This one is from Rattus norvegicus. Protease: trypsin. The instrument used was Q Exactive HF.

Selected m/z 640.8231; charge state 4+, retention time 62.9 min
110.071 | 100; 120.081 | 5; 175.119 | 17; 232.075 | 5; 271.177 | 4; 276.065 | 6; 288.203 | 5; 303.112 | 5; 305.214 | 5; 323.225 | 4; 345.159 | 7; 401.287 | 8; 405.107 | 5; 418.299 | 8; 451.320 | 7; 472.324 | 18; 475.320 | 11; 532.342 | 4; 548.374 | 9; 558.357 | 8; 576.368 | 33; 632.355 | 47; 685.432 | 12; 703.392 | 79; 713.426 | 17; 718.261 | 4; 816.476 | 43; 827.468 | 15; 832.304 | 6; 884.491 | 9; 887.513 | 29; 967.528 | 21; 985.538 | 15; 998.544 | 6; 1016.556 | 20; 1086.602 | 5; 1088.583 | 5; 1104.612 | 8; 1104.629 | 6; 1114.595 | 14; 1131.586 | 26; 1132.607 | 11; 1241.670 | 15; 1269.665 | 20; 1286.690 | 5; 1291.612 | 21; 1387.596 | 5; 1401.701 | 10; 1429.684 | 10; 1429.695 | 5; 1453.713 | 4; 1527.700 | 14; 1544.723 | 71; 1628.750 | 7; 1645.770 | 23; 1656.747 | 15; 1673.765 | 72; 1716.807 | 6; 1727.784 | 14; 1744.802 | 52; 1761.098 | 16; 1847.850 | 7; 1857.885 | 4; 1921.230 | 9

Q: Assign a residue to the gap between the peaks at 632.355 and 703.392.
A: Here the gap is 71.037, a match for alanine (A) with its residue mass of 71.037.

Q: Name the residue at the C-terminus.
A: Residue: arginine (R).

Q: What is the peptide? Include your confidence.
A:
1. (+304.21)-IGTHNGTFHC(+57.02)DEALAC(+57.02)ALLR (prob. 99%)

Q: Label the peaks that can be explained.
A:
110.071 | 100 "H immonium"; 120.081 | 5 "F immonium"; 175.119 | 17 "y1"; 232.075 | 5 "internal AC(+57.02)"; 271.177 | 4 "y2-NH3"; 276.065 | 6 "internal C(+57.02)D"; 288.203 | 5 "y2"; 303.112 | 5 "internal AC(+57.02)A"; 305.214 | 5 "whole tag"; 323.225 | 4 "none"; 345.159 | 7 "internal LAC(+57.02)"; 401.287 | 8 "y3"; 405.107 | 5 "internal C(+57.02)DE"; 418.299 | 8 "b1"; 451.320 | 7 "none"; 472.324 | 18 "y4"; 475.320 | 11 "b2"; 532.342 | 4 "none"; 548.374 | 9 "a3"; 558.357 | 8 "b3-H2O"; 576.368 | 33 "b3"; 632.355 | 47 "y5"; 685.432 | 12 "a4"; 703.392 | 79 "y6"; 713.426 | 17 "b4"; 718.261 | 4 "none"; 816.476 | 43 "y7"; 827.468 | 15 "b5"; 832.304 | 6 "none"; 884.491 | 9 "b6"; 887.513 | 29 "y8"; 967.528 | 21 "b7-H2O"; 985.538 | 15 "b7"; 998.544 | 6 "y9-H2O"; 1016.556 | 20 "y9"; 1086.602 | 5 "none"; 1088.583 | 5 "none"; 1104.612 | 8 "a8"; 1104.629 | 6 "none"; 1114.595 | 14 "b8-H2O"; 1131.586 | 26 "y10"; 1132.607 | 11 "b8"; 1241.670 | 15 "a9"; 1269.665 | 20 "b9"; 1286.690 | 5 "none"; 1291.612 | 21 "y11"; 1387.596 | 5 "none"; 1401.701 | 10 "a10"; 1429.684 | 10 "none"; 1429.695 | 5 "b10"; 1453.713 | 4 "none"; 1527.700 | 14 "b11-NH3"; 1544.723 | 71 "b11"; 1628.750 | 7 "none"; 1645.770 | 23 "a12"; 1656.747 | 15 "b12-NH3"; 1673.765 | 72 "b12"; 1716.807 | 6 "a13"; 1727.784 | 14 "b13-NH3"; 1744.802 | 52 "b13"; 1761.098 | 16 "none"; 1847.850 | 7 "y16"; 1857.885 | 4 "b14"; 1921.230 | 9 "none"

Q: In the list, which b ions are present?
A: b1, b2, b3, b4, b5, b6, b7, b8, b9, b10, b11, b12, b13 and b14.

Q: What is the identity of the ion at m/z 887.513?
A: The identity of the m/z 887.513 peak is y8: the last 8 residues (ALACALLR), charge 1+.

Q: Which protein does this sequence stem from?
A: MYG1 exonuclease (Myg1, Q641W2), residues 47 to 66; number of other genes with the same peptide: 1.

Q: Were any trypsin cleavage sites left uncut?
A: It has none.